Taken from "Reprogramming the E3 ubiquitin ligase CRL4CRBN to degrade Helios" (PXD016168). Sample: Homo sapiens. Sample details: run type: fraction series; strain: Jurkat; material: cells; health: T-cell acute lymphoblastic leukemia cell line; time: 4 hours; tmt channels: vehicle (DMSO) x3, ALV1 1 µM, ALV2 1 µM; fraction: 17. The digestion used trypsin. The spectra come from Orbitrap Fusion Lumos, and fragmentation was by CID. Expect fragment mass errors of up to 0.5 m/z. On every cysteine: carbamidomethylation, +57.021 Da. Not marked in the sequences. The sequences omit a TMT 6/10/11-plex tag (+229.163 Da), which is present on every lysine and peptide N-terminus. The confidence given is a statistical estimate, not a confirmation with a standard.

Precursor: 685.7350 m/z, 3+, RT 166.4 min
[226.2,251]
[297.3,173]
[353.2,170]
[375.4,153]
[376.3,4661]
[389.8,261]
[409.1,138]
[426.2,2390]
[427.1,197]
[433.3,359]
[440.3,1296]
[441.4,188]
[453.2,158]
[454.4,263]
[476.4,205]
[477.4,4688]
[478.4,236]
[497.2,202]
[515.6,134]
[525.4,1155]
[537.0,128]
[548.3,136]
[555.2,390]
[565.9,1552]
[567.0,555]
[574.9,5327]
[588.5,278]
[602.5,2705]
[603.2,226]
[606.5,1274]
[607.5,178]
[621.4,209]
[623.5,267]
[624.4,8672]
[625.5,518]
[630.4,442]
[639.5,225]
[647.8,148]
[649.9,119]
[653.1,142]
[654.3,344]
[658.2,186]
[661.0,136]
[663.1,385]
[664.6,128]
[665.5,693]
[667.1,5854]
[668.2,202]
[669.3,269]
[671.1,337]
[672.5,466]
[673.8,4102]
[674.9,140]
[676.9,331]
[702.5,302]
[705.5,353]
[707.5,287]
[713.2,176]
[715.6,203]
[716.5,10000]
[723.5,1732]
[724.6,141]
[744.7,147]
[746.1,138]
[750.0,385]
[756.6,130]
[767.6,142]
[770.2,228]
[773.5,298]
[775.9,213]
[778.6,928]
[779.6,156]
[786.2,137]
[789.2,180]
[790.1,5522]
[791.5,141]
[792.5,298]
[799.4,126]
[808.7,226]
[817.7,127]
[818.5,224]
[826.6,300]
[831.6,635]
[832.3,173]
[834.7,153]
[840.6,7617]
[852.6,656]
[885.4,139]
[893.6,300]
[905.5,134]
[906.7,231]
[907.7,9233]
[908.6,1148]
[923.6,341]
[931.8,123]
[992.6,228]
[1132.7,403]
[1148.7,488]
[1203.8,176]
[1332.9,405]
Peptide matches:
1) PLPQLEPQAEVFTK, 0.99
Modified residues: only the fixed ones; Elemental formula: C90[13C]8H157N19[15N]2O26; Theoretical neutral mass: 2054.1818 Da; Precursor mass error: +0.7 ppm; Cleavages seen: 10 of 13; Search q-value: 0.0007
Marked peaks: 376.3 = y1, 440.3 = b2, 441.4 = b2 iso1, 477.4 = y2, 478.4 = y2 iso1, 565.9 = y8-H2O++, 574.9 = y8++, 602.5 = b9++, 606.5 = y3-H2O, 607.5 = y3-H2O iso1, 624.4 = y3, 625.5 = y3 iso1, 639.5 = y9++, 665.5 = b4, 667.1 = b10++, 705.5 = y4-H2O, 707.5 = b11-H2O++, 716.5 = b11++, 723.5 = y4, 724.6 = y4 iso1, 778.6 = b5, 779.6 = b5 iso1, 790.1 = b12++, 808.7 = y12++, 831.6 = b13-H2O++, 840.6 = b13++, 852.6 = y5, 907.7 = b6, 908.6 = b6 iso1, 923.6 = y6, 1132.7 = b8, 1148.7 = y8, 1332.9 = b10